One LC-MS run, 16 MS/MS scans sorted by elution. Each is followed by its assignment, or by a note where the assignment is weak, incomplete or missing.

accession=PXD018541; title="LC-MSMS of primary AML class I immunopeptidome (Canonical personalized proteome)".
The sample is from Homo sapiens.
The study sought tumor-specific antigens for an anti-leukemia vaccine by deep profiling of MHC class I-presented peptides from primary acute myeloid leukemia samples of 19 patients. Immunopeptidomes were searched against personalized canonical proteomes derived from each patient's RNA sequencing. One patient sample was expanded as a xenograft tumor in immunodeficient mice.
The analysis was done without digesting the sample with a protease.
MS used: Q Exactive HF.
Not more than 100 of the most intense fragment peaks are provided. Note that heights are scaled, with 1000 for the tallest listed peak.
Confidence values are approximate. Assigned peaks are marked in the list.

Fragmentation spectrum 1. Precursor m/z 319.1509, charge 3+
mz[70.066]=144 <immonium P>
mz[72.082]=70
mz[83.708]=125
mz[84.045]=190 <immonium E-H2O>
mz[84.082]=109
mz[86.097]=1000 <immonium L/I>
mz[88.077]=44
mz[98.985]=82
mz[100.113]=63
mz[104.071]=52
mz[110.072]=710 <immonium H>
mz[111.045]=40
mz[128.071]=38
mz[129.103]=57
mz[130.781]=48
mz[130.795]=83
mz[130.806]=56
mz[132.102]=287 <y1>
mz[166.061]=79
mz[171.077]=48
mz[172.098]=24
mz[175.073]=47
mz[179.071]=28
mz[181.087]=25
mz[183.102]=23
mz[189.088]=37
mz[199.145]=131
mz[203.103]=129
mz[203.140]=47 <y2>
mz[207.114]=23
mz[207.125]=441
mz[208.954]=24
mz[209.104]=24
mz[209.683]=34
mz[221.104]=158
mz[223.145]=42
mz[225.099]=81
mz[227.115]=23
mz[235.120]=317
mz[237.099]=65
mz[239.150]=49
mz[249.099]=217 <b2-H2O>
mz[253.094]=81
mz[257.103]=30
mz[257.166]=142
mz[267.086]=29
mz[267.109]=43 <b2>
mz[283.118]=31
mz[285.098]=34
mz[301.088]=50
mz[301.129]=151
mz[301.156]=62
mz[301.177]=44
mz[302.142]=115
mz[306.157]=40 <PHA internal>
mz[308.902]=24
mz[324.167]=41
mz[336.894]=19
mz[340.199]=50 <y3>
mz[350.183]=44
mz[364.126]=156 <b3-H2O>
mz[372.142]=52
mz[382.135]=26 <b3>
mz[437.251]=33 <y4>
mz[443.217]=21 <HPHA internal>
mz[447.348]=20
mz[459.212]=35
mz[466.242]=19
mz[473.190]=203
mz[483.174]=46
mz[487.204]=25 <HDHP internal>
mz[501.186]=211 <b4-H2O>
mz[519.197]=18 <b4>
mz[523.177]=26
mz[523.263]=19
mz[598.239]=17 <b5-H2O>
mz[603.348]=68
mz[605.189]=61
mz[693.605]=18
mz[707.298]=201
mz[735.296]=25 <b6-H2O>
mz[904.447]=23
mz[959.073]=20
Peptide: EHDHPHAL
Probability: 99%

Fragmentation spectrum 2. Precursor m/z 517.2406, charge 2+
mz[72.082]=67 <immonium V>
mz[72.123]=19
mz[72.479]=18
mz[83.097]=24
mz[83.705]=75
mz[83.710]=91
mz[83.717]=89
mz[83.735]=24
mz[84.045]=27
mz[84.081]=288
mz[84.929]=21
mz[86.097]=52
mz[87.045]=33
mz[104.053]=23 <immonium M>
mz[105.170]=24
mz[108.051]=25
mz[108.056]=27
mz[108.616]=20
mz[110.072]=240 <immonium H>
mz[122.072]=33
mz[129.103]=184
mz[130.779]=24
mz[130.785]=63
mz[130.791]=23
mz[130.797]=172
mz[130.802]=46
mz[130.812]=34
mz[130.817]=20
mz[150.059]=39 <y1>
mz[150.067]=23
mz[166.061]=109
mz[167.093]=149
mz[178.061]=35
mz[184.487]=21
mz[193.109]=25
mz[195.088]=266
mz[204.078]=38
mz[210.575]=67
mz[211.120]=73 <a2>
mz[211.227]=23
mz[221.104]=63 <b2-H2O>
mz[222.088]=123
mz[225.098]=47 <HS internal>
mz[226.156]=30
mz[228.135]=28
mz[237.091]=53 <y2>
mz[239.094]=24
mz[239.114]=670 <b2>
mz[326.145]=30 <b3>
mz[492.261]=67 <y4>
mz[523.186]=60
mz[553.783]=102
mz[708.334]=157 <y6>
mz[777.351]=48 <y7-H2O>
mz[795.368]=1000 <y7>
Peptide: THSTDRVSM
Probability: 99%

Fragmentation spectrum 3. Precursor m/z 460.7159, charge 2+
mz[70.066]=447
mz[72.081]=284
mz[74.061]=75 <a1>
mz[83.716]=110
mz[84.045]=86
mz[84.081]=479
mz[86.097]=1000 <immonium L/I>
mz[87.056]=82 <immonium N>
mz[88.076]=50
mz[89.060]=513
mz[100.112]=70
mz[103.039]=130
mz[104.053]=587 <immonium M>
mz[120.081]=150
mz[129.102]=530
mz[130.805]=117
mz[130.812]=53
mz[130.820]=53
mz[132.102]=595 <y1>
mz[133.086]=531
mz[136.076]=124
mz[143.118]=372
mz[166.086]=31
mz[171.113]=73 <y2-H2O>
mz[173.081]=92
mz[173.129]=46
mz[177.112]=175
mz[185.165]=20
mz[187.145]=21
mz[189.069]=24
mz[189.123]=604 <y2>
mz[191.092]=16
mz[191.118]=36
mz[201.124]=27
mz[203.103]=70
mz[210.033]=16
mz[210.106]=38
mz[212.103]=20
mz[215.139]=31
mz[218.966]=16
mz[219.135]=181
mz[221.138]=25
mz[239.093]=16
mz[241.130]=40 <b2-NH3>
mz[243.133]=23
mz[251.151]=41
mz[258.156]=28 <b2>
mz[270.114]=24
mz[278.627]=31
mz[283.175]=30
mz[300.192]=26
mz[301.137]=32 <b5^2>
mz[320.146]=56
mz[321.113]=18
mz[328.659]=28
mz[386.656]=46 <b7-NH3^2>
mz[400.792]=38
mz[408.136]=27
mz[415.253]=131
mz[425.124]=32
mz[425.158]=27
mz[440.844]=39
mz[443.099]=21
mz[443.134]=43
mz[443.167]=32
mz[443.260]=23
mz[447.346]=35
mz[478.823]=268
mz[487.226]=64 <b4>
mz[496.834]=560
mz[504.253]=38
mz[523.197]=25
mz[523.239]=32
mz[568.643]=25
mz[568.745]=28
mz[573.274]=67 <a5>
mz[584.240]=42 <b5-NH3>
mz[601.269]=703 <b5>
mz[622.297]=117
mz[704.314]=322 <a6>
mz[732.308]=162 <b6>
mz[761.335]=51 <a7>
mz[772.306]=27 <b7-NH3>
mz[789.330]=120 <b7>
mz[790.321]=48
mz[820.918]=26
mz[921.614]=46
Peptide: TRDNNMGL
Probability: 98%

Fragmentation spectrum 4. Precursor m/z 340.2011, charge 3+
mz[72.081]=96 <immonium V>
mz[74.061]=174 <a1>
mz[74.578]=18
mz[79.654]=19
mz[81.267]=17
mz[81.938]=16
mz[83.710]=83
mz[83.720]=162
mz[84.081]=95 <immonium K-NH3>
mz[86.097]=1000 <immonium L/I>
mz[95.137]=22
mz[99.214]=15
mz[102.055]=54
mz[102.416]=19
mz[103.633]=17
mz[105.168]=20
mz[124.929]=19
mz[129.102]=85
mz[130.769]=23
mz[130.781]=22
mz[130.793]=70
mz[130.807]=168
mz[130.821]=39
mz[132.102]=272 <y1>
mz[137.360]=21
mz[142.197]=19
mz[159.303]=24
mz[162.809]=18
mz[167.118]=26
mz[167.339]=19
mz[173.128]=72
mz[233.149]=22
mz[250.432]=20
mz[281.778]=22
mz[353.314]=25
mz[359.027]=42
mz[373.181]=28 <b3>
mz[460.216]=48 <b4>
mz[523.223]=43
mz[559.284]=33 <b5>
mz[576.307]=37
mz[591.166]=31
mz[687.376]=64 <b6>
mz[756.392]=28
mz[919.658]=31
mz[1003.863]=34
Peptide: TRDSVKTVL
Probability: 98%

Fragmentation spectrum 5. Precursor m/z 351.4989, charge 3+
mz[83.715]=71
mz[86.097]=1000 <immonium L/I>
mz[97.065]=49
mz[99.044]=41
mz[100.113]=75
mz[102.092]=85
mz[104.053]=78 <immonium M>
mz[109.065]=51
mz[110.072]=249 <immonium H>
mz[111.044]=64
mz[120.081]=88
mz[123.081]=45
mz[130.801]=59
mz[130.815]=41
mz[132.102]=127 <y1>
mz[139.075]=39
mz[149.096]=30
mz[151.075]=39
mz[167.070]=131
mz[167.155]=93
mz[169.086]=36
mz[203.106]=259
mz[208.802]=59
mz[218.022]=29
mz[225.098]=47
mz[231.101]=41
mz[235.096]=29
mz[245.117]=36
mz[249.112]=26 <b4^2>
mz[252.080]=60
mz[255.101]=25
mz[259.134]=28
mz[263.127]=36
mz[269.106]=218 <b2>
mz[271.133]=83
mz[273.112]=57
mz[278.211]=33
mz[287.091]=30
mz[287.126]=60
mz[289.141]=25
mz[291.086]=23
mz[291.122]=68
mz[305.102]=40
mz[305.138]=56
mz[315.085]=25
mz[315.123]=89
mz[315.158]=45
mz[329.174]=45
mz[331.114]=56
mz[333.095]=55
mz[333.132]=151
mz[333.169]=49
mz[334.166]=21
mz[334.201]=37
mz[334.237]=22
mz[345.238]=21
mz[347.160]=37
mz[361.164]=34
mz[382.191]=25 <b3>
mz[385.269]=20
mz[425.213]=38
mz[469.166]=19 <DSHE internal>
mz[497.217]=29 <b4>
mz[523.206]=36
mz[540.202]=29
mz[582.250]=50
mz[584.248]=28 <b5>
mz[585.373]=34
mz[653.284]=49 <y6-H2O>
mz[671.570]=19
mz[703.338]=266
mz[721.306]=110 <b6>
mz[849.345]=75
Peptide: MHIDSHEAL
Probability: 99%

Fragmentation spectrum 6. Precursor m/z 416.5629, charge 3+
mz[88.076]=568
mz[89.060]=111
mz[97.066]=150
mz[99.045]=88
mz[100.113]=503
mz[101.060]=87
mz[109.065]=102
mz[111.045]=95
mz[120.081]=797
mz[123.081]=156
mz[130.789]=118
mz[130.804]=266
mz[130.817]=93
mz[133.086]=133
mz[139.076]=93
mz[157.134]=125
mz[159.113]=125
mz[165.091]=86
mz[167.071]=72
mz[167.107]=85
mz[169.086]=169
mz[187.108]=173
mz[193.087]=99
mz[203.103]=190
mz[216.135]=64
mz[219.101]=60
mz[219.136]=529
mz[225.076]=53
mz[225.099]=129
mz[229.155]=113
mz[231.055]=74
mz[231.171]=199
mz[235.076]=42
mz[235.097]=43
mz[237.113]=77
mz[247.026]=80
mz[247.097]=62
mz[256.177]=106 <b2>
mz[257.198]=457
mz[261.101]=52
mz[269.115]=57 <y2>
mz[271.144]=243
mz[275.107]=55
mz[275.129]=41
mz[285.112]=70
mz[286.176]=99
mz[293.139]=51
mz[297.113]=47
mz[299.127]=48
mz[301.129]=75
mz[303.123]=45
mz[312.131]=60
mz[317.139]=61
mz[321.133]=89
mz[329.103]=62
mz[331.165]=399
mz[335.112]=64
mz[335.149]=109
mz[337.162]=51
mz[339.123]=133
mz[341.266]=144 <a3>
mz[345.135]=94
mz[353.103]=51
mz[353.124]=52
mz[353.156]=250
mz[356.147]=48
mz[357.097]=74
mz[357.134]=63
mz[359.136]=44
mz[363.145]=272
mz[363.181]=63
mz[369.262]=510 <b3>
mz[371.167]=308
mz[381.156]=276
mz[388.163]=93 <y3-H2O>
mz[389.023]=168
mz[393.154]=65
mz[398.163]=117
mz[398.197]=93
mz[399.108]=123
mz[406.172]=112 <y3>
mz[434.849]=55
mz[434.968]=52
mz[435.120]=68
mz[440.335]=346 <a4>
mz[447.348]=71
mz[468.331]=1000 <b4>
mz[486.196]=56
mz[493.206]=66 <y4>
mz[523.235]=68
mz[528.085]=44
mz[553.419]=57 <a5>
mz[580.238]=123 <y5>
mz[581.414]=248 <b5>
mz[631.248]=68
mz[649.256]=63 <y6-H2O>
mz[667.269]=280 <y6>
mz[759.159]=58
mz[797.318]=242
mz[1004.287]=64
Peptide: RVIVLSSSHSY
Probability: 99%

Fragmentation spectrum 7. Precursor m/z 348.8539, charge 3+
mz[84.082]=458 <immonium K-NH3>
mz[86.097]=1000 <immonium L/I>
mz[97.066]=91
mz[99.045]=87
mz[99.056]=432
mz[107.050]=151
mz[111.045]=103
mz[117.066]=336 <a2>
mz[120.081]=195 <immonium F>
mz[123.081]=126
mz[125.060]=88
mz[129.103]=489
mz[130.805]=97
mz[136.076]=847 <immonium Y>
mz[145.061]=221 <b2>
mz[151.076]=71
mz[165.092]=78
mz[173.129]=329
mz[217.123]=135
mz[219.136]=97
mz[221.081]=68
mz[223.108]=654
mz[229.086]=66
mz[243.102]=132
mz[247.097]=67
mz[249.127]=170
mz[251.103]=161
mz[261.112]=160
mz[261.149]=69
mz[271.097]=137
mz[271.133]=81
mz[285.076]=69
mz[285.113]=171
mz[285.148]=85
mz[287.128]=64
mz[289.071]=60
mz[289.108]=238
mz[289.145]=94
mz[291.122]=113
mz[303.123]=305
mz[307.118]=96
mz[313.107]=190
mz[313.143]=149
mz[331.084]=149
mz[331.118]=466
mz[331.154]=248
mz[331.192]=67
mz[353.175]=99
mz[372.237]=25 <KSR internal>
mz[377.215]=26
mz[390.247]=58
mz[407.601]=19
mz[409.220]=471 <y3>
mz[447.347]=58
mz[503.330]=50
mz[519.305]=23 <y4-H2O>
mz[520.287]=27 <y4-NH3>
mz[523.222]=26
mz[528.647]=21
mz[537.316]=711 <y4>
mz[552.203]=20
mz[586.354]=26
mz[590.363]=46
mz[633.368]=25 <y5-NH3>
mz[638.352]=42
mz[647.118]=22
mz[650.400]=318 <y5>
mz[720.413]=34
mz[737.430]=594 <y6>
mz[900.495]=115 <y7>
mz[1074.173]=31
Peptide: GSYSIKSRF
Probability: 99%

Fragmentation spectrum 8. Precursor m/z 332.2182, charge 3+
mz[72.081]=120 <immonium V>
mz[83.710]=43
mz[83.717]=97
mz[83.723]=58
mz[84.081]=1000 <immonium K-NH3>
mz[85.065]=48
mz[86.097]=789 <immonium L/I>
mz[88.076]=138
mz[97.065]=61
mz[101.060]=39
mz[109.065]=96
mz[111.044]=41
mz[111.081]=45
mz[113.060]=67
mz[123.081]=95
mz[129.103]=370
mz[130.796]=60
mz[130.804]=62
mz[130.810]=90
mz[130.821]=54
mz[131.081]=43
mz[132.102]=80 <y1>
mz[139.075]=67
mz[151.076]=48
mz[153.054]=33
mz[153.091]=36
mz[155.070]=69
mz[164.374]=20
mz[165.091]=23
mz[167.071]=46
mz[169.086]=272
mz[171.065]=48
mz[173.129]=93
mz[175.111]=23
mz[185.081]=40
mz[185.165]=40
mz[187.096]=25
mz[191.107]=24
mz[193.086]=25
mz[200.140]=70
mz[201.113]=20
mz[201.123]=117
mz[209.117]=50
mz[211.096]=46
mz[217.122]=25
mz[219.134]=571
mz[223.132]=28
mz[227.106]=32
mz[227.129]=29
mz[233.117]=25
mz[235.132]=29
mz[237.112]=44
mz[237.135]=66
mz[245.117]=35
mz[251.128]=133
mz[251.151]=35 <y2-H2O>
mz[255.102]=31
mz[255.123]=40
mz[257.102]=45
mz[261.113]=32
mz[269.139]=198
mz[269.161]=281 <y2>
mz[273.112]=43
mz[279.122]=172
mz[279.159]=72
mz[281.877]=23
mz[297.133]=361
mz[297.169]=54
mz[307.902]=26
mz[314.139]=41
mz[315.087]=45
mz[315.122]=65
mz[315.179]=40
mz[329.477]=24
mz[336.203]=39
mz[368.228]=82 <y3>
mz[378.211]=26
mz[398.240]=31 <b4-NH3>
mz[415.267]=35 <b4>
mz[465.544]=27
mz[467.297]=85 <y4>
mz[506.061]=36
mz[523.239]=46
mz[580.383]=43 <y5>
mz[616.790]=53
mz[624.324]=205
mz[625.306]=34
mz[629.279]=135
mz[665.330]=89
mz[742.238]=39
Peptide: KSAKIVVHL
Probability: 99%

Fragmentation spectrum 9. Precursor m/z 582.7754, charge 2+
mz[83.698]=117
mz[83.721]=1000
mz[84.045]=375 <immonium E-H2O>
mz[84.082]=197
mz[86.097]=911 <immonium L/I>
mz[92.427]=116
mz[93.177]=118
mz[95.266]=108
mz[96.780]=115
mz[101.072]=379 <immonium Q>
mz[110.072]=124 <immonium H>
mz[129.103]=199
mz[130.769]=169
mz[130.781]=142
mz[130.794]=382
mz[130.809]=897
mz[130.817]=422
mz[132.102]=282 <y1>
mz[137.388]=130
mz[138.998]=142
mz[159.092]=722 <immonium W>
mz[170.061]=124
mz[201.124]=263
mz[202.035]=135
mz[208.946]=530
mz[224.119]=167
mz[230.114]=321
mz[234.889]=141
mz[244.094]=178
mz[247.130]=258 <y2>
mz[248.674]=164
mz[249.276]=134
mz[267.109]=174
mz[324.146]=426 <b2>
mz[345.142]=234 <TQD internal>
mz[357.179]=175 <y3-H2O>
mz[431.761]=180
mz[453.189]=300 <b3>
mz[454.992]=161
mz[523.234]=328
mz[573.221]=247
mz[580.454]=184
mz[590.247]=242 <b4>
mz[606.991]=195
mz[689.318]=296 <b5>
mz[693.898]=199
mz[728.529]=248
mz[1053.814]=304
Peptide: WHEHVTQDL
Probability: 99%

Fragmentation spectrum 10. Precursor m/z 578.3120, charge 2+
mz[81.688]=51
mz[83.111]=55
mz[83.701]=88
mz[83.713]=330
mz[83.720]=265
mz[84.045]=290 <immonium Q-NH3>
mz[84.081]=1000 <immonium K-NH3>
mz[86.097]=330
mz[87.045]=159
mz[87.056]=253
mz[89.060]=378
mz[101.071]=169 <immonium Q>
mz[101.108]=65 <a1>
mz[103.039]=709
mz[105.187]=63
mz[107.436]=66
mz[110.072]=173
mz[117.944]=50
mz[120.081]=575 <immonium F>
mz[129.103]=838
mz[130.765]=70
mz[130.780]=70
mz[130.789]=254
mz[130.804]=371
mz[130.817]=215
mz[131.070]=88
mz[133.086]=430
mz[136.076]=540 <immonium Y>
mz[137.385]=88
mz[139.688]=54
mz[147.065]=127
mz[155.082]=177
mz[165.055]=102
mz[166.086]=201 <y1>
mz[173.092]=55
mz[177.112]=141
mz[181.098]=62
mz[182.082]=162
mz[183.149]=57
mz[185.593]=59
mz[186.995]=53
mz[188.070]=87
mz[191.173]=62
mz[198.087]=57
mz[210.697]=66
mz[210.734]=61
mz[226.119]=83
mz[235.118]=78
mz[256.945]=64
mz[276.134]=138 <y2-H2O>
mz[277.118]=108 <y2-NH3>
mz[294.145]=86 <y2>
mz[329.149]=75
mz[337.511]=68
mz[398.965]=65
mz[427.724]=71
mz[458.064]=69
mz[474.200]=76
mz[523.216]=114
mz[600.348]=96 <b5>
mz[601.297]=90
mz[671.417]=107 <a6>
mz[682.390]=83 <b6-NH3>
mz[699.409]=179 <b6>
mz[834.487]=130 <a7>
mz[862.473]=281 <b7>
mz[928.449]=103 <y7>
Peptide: KVDRTVYQF
Probability: 99%

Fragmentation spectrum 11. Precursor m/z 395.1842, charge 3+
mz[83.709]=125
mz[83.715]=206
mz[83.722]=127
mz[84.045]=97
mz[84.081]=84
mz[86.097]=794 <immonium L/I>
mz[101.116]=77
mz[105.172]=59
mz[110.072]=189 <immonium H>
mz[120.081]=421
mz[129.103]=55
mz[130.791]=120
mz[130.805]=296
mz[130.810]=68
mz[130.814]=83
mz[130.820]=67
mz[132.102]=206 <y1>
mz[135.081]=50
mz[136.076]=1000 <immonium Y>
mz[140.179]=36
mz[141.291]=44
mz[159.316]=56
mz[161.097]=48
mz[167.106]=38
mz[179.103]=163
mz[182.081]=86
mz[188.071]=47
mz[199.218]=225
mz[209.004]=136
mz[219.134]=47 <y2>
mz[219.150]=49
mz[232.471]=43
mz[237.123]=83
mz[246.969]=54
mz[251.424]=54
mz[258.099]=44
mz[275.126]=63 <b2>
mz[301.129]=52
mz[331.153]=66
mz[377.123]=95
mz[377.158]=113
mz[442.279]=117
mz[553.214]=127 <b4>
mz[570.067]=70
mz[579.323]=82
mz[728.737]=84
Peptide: HHDYIDSPSL
Probability: 90%

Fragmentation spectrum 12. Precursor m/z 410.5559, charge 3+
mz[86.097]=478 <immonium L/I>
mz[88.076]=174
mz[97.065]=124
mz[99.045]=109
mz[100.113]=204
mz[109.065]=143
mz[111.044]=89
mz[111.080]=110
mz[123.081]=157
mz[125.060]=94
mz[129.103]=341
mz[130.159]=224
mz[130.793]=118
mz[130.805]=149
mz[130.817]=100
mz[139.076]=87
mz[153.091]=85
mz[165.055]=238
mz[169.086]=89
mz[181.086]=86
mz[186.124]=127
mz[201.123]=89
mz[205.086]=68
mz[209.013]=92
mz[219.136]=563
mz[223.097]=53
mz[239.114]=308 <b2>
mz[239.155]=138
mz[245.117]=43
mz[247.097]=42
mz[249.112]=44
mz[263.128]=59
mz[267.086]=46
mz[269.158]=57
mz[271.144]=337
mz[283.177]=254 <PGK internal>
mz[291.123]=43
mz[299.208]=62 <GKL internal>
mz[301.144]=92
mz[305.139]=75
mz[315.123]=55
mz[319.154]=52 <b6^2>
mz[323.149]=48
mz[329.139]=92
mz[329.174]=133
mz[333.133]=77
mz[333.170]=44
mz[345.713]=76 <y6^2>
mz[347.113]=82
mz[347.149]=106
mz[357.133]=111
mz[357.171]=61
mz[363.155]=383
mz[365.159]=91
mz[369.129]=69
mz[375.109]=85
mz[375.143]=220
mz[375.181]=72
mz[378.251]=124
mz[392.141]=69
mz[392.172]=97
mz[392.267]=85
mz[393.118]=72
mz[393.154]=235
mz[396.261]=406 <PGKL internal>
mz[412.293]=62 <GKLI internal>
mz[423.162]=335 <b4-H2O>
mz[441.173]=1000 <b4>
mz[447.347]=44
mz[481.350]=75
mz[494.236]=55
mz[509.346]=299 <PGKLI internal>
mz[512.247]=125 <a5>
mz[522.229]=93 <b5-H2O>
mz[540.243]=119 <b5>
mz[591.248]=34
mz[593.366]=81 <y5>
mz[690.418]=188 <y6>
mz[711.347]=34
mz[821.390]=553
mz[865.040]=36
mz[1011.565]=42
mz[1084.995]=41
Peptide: HTSDVPGKLIY
Probability: 90%

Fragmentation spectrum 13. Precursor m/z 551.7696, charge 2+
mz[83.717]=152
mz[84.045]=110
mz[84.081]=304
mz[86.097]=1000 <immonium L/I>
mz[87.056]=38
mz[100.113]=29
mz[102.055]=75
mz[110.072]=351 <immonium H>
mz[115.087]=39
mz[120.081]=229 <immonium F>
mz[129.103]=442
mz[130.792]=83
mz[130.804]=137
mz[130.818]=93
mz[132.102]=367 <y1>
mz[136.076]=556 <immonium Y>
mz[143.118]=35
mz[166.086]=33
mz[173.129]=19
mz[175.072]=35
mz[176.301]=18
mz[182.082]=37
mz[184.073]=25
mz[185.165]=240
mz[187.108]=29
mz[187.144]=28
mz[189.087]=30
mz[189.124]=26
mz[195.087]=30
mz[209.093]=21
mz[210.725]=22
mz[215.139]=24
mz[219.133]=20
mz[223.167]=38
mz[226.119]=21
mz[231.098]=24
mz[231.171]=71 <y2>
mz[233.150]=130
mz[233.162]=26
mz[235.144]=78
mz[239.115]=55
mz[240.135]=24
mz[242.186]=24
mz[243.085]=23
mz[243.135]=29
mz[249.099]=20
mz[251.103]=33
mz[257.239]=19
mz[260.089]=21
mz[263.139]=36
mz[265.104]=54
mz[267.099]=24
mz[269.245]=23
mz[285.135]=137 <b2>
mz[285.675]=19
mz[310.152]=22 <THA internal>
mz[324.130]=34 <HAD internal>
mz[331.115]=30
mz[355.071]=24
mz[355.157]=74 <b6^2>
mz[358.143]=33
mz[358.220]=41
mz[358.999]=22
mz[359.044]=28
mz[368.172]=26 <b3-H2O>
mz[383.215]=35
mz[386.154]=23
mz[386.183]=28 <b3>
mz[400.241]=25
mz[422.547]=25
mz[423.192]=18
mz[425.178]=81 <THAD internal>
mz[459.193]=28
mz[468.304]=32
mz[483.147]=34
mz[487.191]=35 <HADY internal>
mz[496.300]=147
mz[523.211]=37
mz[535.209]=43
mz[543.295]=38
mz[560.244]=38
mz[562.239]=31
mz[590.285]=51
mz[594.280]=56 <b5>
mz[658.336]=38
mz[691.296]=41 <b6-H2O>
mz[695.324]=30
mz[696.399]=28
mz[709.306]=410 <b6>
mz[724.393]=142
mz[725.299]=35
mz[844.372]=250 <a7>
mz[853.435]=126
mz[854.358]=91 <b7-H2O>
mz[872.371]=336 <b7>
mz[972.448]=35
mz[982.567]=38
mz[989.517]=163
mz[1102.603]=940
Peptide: FHTHADYVL
Probability: 99%

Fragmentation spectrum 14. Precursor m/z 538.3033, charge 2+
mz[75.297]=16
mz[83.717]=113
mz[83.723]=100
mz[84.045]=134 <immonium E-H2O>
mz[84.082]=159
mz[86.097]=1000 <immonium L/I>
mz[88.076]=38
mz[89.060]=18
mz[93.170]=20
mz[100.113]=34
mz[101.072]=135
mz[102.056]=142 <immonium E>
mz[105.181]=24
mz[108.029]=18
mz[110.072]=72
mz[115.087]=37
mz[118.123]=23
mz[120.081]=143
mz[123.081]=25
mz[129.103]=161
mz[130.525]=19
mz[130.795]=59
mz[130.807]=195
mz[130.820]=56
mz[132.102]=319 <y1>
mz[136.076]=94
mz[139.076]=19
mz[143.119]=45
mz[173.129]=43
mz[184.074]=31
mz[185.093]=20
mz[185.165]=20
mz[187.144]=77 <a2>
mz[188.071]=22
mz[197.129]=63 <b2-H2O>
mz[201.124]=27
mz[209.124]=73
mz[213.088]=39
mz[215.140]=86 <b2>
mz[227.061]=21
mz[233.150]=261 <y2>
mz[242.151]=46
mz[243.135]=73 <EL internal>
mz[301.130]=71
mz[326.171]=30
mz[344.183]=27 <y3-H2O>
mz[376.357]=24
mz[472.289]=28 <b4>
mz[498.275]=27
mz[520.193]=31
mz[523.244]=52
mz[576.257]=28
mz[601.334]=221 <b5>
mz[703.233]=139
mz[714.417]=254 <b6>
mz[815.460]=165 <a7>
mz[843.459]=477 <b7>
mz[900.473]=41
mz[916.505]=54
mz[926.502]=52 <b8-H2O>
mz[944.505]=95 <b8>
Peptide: LTRTELETL
Probability: 99%

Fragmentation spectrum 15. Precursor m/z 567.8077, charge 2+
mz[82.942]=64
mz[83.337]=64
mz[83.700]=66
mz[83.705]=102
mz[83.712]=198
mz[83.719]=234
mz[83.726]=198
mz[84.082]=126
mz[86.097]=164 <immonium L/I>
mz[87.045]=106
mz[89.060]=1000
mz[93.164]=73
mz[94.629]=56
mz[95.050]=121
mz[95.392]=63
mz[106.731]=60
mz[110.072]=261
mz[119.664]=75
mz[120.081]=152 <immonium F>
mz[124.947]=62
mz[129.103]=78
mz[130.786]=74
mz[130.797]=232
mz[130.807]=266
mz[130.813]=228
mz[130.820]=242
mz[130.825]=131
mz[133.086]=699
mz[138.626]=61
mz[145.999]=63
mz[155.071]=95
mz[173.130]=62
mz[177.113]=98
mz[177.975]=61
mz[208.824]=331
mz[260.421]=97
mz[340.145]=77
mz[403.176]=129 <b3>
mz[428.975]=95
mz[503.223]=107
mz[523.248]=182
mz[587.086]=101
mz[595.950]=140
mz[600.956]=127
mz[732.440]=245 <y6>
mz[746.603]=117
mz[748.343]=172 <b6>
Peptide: MRDPTFVRL
Probability: 80%

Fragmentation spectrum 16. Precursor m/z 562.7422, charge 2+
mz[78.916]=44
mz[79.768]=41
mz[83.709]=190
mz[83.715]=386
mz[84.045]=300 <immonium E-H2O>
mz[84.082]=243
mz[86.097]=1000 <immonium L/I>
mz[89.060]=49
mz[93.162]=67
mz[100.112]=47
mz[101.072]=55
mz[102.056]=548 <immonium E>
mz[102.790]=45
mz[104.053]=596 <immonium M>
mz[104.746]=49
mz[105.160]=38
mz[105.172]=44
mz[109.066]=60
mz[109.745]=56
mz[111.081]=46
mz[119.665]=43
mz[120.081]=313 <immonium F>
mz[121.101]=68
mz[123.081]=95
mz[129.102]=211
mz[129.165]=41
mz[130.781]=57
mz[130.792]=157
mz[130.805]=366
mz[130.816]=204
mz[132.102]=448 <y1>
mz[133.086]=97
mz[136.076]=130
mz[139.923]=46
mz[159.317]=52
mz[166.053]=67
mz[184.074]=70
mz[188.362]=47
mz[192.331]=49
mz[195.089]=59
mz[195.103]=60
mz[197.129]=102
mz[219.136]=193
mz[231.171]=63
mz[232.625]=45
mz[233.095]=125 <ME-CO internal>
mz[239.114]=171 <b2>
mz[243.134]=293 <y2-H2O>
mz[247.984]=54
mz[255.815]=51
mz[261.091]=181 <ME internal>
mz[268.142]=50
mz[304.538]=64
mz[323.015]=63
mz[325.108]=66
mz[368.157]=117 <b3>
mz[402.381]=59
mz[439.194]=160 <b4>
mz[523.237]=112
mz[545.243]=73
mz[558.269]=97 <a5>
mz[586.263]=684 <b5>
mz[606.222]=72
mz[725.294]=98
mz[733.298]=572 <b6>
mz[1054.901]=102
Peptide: THEAFM(ox)MEL
Probability: 98%